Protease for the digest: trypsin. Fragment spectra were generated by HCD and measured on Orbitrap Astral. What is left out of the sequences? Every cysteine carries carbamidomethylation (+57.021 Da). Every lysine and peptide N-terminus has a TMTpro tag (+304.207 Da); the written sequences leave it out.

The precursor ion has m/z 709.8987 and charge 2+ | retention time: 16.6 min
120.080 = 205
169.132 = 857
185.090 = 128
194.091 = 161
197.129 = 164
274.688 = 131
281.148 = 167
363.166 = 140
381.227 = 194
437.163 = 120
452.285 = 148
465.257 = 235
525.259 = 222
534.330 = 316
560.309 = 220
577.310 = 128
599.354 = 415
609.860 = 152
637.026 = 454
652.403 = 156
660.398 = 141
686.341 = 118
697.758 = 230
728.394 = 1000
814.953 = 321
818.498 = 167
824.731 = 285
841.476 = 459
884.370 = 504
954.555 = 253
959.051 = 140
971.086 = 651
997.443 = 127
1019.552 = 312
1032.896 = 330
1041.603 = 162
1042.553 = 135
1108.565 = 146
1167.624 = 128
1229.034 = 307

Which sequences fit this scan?
FFEILSPVY (0.99)

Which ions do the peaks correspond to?
120.080 F immonium | 281.148 y(2) | 452.285 b(1) | 560.309 y(5)-H2O | 599.354 b(2) | 728.394 b(3) | 841.476 b(4) | 954.555 b(5) | 1041.603 b(6)

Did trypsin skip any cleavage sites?
Missed sites: 0.

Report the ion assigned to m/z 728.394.
The ion observed at m/z 728.394 is b(3). It represents the first 3 residues (FFE), charge 1+.

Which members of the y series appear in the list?
y2.

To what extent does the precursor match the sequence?
Using the theoretical m/z of 709.8982, one obtains an error of +0.7 ppm.